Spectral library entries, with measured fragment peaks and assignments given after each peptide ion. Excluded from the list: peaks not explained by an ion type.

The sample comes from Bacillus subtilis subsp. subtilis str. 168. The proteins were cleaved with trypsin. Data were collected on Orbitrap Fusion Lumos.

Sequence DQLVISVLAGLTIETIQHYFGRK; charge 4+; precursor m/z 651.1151
227.066:9 (b2-NH3)
244.093:54 (b2)
357.177:32 (b3)
456.245:19 (b4)
569.329:10 (b5)
575.311:8 (y9^2)
578.650:15 (y15^3)
616.344:10 (y16^3)
639.833:14 (y10^2)
646.865:11 (prec-NH3^4)
647.113:11 (prec-NH3^4 isotope)
647.362:11 (prec-NH3^4 2nd isotope)
678.376:9 (y18^3)
696.375:21 (y11^2)
696.876:33 (y11^2 isotope)
716.072:25 (y19^3)
737.419:25 (b7-H2O)
746.899:51 (y12^2)
747.400:54 (y12^2 isotope)
749.095:18 (y20^3)
755.428:12 (b7)
786.790:10 (y21^3)
803.438:9 (y13^2)
807.425:7 (y6)
822.951:9 (y14-H2O^2)
831.952:100 (y14^2)
867.470:69 (y15^2)
924.012:27 (y16^2)
935.481:8 (y7)
973.546:9 (y17^2)
1017.062:28 (y18^2)
1073.606:13 (y19^2)
1149.611:8 (y9)
Reliability: confident

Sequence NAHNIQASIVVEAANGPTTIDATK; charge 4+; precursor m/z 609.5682
339.670:29 (b6^2)
409.699:64 (b8-H2O^2)
418.705:48 (b8^2)
423.732:49 (y8^2)
434.225:34 (y4)
466.241:100 (b9-H2O^2)
475.247:41 (b9^2)
524.781:92 (b10^2)
547.309:29 (y5)
550.274:28 (b5)
574.315:37 (b11^2)
638.836:35 (b12^2)
648.357:49 (y6)
685.352:32 (y14-H2O^2)
694.357:43 (y14^2)
732.378:55 (y7-NH3)
734.886:28 (y15-H2O^2)
735.386:38 (y15-H2O^2 isotope)
743.892:39 (y15^2)
749.368:31 (b7)
749.405:34 (y7)
818.390:72 (b8-H2O)
836.401:71 (b8)
846.457:77 (y8)
903.478:58 (y9)
931.474:36 (b9-H2O)
949.485:45 (b9)
1017.521:45 (y10)
1048.552:34 (b10)
Reliability: confident